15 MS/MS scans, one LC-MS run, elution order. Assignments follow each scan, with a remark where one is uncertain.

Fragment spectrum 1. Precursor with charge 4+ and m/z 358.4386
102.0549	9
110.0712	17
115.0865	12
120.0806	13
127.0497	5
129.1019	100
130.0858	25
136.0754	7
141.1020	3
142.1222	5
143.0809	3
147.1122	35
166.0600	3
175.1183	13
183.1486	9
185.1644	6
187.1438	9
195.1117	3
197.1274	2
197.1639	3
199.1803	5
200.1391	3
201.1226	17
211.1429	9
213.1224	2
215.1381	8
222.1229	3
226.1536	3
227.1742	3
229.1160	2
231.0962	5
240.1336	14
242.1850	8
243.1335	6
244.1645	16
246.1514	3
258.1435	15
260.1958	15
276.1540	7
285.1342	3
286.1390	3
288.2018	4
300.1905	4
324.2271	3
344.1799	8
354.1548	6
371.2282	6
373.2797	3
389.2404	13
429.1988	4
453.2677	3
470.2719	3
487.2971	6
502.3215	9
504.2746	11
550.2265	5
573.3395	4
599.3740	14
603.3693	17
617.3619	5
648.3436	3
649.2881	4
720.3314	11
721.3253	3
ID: DELQDVQLTEIK - leaning, 75%
Peaks accounted for:
  102.0549 immonium E
  129.1019 y1-H2O+
  130.0858 y1-NH3+
  147.1122 y1+
  242.1850 y2-H2O+
  260.1958 y2+
  371.2282 y3-H2O+
  389.2404 y3+
  603.3693 y5+

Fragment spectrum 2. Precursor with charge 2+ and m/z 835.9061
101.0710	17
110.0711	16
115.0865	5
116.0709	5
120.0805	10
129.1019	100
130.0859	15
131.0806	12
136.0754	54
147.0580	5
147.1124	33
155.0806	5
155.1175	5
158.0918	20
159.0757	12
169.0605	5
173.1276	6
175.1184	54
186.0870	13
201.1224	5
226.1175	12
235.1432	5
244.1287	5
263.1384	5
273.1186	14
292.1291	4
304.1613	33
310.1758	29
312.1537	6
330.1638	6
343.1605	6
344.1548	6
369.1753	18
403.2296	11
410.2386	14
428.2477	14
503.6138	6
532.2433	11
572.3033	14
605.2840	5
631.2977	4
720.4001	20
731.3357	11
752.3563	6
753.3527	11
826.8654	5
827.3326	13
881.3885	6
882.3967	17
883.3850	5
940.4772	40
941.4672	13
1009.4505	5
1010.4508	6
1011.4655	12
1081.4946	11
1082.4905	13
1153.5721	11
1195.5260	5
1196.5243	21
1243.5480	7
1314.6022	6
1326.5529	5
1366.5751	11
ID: LDKAC(+71.04)EPGVDYVYK - tentative, 40%
Peaks accounted for:
  129.1019 y1-H2O+
  130.0859 y1-NH3+
  136.0754 immonium Y
  147.1124 y1+
  201.1224 a2+
  310.1758 y2+
  369.1753 internal PGVD
  410.2386 b4-H2O+
  428.2477 b4+
  572.3033 y4+
  731.3357 b6+
  940.4772 y8+
  1081.4946 b10-H2O+
  1082.4905 b10-NH3+
  1243.5480 y10+
  1314.6022 y11+

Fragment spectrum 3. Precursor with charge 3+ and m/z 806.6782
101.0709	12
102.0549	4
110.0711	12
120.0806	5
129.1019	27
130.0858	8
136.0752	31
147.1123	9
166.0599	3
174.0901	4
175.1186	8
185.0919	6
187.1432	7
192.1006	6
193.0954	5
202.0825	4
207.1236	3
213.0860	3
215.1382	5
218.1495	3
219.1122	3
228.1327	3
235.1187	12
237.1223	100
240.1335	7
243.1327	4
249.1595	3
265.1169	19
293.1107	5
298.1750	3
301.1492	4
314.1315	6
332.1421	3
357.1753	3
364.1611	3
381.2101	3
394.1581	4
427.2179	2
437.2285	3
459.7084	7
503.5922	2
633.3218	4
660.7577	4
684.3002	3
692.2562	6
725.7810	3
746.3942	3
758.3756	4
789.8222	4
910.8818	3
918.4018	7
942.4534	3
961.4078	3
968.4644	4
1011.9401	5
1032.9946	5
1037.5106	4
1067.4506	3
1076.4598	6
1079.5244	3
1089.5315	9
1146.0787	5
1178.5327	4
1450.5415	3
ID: TYETTLEKCCAAADPHEC(+71.04)YAK - tentative, 40%
Peaks accounted for:
  102.0549 immonium E
  110.0711 immonium H
  129.1019 y1-H2O+
  130.0858 y1-NH3+
  136.0752 immonium Y
  147.1123 y1+
  185.0919 internal DP-CO
  187.1432 internal TL-CO
  207.1236 internal PH-CO
  213.0860 internal DP
  215.1382 internal TL
  218.1495 y2+
  235.1187 internal PH
  237.1223 a2+
  243.1327 internal LE
  265.1169 b2+
  293.1107 internal YE
  314.1315 internal ETT-H2O
  332.1421 internal ETT
  364.1611 internal PHE
  381.2101 y3+
  394.1581 b3+
  459.7084 y7++
  684.3002 y5+
  918.4018 y7+

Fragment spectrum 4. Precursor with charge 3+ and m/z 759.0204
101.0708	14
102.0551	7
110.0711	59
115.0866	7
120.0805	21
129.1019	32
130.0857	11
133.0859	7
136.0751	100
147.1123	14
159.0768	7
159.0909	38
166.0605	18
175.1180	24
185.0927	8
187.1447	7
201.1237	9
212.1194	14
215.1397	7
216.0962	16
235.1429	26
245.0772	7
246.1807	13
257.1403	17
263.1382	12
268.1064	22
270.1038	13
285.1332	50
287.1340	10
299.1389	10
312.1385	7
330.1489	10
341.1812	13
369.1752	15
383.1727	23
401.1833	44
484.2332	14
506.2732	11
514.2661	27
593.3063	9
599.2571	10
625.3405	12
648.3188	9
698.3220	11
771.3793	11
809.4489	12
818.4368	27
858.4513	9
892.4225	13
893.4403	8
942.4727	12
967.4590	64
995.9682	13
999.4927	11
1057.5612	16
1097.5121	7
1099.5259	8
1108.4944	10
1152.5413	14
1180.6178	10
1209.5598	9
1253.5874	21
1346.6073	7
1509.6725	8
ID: FHPGDVIYHTTDGTGGC(+71.04)ISAR - doubtful, 35%
Peaks accounted for:
  110.0711 immonium H
  120.0805 immonium F
  136.0751 immonium Y
  175.1180 y1+
  216.0962 internal GTG
  257.1403 a2+
  285.1332 b2+
  369.1752 internal PGDV
  892.4225 y9+
  995.9682 y19++
  1108.4944 y11+
  1209.5598 y12+
  1346.6073 y13+
  1509.6725 y14+

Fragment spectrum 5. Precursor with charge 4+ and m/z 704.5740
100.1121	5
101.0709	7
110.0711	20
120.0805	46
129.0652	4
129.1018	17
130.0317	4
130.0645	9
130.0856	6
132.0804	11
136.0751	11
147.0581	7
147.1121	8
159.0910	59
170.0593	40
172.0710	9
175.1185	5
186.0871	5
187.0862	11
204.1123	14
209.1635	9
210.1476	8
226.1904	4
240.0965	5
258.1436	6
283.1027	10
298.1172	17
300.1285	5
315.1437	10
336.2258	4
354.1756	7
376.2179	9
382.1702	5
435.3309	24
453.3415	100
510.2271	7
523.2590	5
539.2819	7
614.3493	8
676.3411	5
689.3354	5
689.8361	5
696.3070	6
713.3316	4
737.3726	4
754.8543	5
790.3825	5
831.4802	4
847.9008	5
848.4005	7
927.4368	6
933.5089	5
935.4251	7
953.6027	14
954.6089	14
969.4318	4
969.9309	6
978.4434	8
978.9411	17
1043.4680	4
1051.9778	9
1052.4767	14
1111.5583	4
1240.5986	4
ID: WQQGNVFSC(+71.04)SVMHEALHNHYTQK - leaning, 75%
Peaks accounted for:
  101.0709 immonium Q
  110.0711 immonium H
  120.0805 immonium F
  129.1018 y1-H2O+
  130.0856 y1-NH3+
  136.0751 immonium Y
  147.1121 y1+
  159.0910 immonium W
  258.1436 y2-NH3+
  298.1172 b2-NH3+
  300.1285 internal QGN
  315.1437 b2+
  376.2179 y3+
  539.2819 y4+
  676.3411 y5+
  689.3354 y11++
  689.8361 y11++ iso1
  696.3070 b6-NH3+
  713.3316 b6+
  754.8543 y12++
  790.3825 y6+
  847.9008 y14++
  848.4005 y14++ iso1
  927.4368 y7+
  969.4318 y16-H2O++
  969.9309 y16-NH3++
  978.4434 y16++
  978.9411 y16++ iso1
  1043.4680 y17-NH3++
  1051.9778 y17++
  1052.4767 y17++ iso1
  1111.5583 y9+
  1240.5986 y10+

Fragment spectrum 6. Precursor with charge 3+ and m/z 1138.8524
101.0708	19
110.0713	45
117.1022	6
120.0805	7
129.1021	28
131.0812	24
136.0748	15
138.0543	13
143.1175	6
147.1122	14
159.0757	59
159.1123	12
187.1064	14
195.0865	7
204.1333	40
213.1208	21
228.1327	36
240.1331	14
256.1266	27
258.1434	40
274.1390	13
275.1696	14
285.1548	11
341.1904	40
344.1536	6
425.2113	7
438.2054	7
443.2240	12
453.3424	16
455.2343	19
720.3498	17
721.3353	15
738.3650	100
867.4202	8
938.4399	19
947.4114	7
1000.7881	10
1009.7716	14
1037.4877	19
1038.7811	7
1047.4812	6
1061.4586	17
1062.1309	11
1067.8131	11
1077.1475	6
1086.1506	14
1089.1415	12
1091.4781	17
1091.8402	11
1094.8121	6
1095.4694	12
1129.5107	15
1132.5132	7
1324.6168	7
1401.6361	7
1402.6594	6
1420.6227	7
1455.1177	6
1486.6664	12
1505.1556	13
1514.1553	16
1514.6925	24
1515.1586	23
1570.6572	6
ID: SAVQGPPERDLC(+71.04)GCYSVSSVLPGCAEPWNHGK - doubtful, 35%
Peaks accounted for:
  101.0708 immonium Q
  110.0713 immonium H
  129.1021 y1-H2O+
  131.0812 a2+
  136.0748 immonium Y
  147.1122 y1+
  159.0757 b2+
  187.1064 y2-NH3+
  195.0865 internal HG
  204.1333 y2+
  228.1327 internal VQ
  240.1331 b3-H2O+
  256.1266 internal SVS-H2O
  258.1434 b3+
  274.1390 internal SVS
  285.1548 internal VQG
  341.1904 y3+
  425.2113 b5-H2O+
  438.2054 y4-NH3+
  443.2240 b5+
  455.2343 y4+
  721.3353 y6-NH3+
  738.3650 y6+
  867.4202 y7+
  938.4399 y8+
  1037.4877 b10+
  1324.6168 b12+
  1486.6664 y27++
  1515.1586 y28++

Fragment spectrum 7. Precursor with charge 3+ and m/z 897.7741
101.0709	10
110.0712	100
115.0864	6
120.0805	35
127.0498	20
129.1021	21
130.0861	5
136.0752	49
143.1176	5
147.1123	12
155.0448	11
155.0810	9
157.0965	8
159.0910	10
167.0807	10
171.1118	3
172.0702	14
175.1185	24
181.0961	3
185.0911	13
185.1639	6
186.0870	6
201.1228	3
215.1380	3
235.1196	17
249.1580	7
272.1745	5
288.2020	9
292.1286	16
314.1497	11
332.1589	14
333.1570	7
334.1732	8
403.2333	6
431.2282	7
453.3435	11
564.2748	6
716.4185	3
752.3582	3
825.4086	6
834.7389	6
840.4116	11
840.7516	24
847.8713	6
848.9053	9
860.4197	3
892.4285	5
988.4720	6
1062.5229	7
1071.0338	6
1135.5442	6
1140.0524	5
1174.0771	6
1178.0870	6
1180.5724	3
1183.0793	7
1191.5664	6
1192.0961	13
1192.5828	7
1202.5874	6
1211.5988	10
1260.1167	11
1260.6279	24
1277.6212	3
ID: no confident match

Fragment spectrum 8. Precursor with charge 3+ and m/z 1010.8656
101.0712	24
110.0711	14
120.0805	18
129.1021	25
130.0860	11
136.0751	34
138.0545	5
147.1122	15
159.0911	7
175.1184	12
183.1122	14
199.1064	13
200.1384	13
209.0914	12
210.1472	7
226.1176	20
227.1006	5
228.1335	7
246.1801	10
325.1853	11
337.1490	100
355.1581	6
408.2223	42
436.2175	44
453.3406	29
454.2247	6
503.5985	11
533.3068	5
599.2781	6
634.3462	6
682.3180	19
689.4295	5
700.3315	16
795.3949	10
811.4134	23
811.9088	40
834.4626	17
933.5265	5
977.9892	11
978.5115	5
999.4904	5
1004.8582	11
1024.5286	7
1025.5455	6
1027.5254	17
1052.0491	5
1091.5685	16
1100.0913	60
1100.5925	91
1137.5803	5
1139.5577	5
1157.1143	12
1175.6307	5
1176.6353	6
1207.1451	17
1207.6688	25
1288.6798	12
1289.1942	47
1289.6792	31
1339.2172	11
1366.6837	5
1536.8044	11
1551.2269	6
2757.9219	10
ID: no reliable match

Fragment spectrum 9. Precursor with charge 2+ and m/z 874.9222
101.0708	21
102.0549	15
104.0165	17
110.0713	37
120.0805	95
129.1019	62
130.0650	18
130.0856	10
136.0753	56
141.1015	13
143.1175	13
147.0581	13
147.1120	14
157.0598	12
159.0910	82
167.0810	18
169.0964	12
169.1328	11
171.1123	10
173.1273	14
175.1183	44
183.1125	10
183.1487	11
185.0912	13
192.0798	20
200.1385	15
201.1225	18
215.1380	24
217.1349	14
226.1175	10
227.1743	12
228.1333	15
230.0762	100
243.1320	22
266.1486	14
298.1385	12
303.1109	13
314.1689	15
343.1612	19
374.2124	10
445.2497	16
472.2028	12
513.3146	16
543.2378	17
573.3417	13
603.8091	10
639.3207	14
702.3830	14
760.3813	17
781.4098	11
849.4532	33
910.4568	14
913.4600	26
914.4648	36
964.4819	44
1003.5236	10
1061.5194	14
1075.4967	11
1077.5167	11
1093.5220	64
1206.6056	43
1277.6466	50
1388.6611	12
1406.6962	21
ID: N(+0.98)NLEALEDFEKAAGAR - tentative, 50%; else NN(+0.98)LEALEDFEKAAGAR - tentative, 45%
Same sequence; the site is what is uncertain.
Peaks accounted for for the first candidate:
  102.0549 immonium E
  120.0805 immonium F
  175.1183 y1+
  200.1385 internal KA
  215.1380 internal LE-CO
  228.1333 internal NL
  230.0762 b2+
  243.1320 internal LE
  314.1689 internal LEA
  343.1612 b3+
  374.2124 y4+
  445.2497 y5+
  472.2028 b4+
  543.2378 b5+
  573.3417 y6+
  603.8091 y11++
  639.3207 y12++
  702.3830 y7+
  760.3813 y14++
  849.4532 y8+
  964.4819 y9+
  1075.4967 y10-H2O+
  1093.5220 y10+
  1206.6056 y11+
  1277.6466 y12+
  1388.6611 y13-H2O+
  1406.6962 y13+

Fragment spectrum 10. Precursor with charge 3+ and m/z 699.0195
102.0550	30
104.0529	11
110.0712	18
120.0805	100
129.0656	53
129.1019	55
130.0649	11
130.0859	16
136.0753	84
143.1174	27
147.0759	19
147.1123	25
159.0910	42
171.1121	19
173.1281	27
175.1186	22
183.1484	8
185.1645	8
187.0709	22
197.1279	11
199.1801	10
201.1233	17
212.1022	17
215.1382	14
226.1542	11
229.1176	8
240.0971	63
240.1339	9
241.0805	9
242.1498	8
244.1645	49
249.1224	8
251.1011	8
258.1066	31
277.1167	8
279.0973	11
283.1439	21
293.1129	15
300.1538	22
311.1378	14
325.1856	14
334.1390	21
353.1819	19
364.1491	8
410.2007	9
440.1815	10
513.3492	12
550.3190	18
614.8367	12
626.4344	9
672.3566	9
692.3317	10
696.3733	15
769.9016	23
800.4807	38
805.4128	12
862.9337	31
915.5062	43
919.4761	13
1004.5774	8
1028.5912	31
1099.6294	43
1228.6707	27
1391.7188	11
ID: EQLGEFYEALDC(+71.04)LRIPK - fairly confident, 90%
Peaks accounted for:
  102.0550 a1+
  120.0805 immonium F
  129.1019 y1-H2O+
  130.0859 y1-NH3+
  136.0753 immonium Y
  143.1174 internal LG-CO
  147.1123 y1+
  171.1121 internal LG
  187.0709 internal GE
  201.1233 internal LD-CO
  226.1542 y2-H2O+
  229.1176 internal LD
  240.0971 b2-H2O+
  241.0805 b2-NH3+
  242.1498 internal QL
  244.1645 y2+
  249.1224 internal EF-CO
  258.1066 b2+
  277.1167 internal EF
  283.1439 internal FY-CO
  293.1129 internal YE
  300.1538 internal LGE
  311.1378 internal FY
  334.1390 internal GEF
  353.1819 b3-H2O+
  364.1491 internal YEA
  410.2007 b4-H2O+
  440.1815 internal EFY
  513.3492 y4+
  550.3190 y9++
  614.8367 y10++
  626.4344 y5+
  696.3733 y11++
  769.9016 y12++
  800.4807 y6+
  862.9337 y14++
  915.5062 y7+
  919.4761 y15++
  1028.5912 y8+
  1099.6294 y9+
  1228.6707 y10+
  1391.7188 y11+

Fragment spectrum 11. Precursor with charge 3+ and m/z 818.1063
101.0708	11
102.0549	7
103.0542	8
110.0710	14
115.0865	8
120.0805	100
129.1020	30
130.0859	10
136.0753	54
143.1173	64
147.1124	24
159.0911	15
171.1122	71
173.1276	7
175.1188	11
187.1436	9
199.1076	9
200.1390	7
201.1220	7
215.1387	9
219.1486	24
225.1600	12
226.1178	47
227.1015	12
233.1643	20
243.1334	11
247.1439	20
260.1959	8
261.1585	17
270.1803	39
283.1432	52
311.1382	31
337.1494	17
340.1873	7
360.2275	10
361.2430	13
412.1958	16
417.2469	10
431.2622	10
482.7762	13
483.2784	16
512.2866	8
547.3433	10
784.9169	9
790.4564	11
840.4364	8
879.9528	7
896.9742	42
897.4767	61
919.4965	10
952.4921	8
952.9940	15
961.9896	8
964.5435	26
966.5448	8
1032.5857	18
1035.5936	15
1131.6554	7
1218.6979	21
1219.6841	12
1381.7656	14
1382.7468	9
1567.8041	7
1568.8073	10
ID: AVVFLEPQWYSVLEKDSVTLK at M+1 - leaning, 80%
Peaks accounted for:
  101.0708 immonium Q
  102.0549 immonium E
  120.0805 immonium F
  129.1020 y1-H2O+
  130.0859 y1-NH3+
  136.0753 immonium Y
  143.1173 a2+
  147.1124 y1+
  159.0911 immonium W
  171.1122 b2+
  173.1276 internal VT-CO
  187.1436 internal TL-CO
  199.1076 internal EP-CO
  201.1220 internal VT
  215.1387 internal TL
  219.1486 internal VF-CO
  226.1178 internal PQ
  227.1015 internal EP
  233.1643 internal FL-CO
  243.1334 internal LE
  247.1439 internal VF
  260.1959 y2+
  261.1585 internal FL
  270.1803 b3+
  340.1873 internal LEP
  360.2275 internal VFL
  361.2430 y3+
  412.1958 internal PQW
  417.2469 b4+
  547.3433 y5+
  790.4564 y7+
  896.9742 y15++
  897.4767 y15++ iso1
  919.4965 y8+
  952.4921 y16-H2O++
  952.9940 b16++
  1032.5857 y9+
  1131.6554 y10+
  1218.6979 y11+
  1381.7656 y12+

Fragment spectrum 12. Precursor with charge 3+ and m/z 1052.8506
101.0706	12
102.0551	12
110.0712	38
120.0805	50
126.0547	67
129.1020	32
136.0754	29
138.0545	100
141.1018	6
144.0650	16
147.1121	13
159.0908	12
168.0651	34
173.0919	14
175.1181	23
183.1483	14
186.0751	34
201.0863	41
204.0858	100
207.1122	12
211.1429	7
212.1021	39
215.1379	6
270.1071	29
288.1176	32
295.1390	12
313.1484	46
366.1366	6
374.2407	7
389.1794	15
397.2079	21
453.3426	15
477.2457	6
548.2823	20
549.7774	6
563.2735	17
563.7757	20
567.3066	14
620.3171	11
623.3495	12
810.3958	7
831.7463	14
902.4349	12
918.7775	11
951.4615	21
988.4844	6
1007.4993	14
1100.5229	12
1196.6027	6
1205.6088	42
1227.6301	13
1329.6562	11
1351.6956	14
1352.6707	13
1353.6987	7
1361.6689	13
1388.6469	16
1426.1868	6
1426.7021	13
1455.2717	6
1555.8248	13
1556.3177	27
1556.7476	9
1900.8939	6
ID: AESFPNTPLADLGQDVICSHTEGLIC(+71.04)LNK - doubtful, 35%
Peaks accounted for:
  101.0706 immonium Q
  102.0551 immonium E
  110.0712 immonium H
  120.0805 immonium F
  129.1020 y1-H2O+
  147.1121 y1+
  173.0919 a2+
  201.0863 b2+
  270.1071 b3-H2O+
  288.1176 b3+
  295.1390 internal PNT-H2O
  313.1484 internal PNT
  374.2407 y3+
  397.2079 internal PLAD
  548.2823 y4+
  567.3066 internal PLADLG
  1007.4993 y18++
  1100.5229 y20++
  1196.6027 y22-H2O++
  1205.6088 y22++
  1352.6707 y25-H2O++
  1361.6689 y25++
  1388.6469 y12+
  1426.1868 y26-H2O++
  1426.7021 y26-NH3++
  1556.7476 b15+
  1900.8939 y17+

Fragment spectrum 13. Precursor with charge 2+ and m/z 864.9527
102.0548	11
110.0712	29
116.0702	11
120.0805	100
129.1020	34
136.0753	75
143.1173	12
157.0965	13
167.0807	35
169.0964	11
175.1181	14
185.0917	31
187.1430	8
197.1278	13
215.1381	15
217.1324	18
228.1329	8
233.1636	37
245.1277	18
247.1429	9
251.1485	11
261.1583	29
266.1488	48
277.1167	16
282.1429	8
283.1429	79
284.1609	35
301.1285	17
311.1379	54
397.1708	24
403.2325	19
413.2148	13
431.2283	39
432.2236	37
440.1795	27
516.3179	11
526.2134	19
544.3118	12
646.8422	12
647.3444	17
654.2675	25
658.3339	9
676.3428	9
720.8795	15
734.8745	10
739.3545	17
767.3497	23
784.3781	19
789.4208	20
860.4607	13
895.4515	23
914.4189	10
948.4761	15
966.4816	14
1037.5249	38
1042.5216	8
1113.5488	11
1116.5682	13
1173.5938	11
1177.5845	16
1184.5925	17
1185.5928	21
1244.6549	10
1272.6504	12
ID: VALFRDWIDGVLNNP - tentative, 40%
Peaks accounted for:
  116.0702 y1+
  120.0805 immonium F
  143.1173 a2+
  1116.5682 b9+
  1173.5938 b10+
  1272.6504 b11+

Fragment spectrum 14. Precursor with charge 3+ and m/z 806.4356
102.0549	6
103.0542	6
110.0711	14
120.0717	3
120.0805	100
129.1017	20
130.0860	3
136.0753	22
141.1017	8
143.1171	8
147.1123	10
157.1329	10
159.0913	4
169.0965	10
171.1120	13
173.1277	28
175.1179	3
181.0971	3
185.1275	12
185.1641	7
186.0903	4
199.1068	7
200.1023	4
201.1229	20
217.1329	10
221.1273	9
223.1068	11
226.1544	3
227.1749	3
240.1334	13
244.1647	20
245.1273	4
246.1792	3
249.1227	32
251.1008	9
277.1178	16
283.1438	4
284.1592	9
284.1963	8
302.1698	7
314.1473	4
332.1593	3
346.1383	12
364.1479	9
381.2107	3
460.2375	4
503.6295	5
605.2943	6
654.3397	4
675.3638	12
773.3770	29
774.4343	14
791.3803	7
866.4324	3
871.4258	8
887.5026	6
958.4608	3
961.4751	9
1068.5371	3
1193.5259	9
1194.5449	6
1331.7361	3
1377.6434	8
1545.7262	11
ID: SLTMPTLDNIPFSLIVSQDVVK - fairly confident, 90%
Peaks accounted for:
  120.0805 immonium F
  129.1017 y1-H2O+
  130.0860 y1-NH3+
  147.1123 y1+
  173.1277 y3++
  201.1229 b2+
  246.1792 y2+
  284.1592 b3-H2O+
  302.1698 b3+
  314.1473 internal PFS-H2O
  332.1593 internal PFS
  654.3397 internal PTLDNI
  675.3638 y6+
  774.4343 y7+
  887.5026 y8+
  1068.5371 b10-H2O+
  1331.7361 y12+

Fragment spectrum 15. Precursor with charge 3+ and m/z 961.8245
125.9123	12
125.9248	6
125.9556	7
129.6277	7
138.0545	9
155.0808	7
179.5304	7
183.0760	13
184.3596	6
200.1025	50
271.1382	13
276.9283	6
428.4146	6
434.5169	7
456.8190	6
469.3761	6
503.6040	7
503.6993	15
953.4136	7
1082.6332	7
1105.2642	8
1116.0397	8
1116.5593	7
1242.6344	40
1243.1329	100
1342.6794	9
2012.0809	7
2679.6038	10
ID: AQQAATWLSVQQTSHKALGPAGGAAMSSK at M+1 - tentative, 55%
Peaks accounted for:
  183.0760 b2-NH3+
  200.1025 b2+
  271.1382 internal QAA
  1116.5593 b22++
  1242.6344 y25++
  1243.1329 y25++ iso1

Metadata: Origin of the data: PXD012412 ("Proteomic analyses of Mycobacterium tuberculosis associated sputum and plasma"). Organisms in this study: Mycobacterium tuberculosis and Homo sapiens. Proteomic survey of sputum and blood plasma from people with active tuberculosis, latent tuberculosis and healthy individuals, aiming to find biomarkers that distinguish infection outcomes. The sample: extract: FASP tryptic digest. The peptides come from proteins digested with trypsin. MS instrument: Q Exactive | fragmentation: HCD.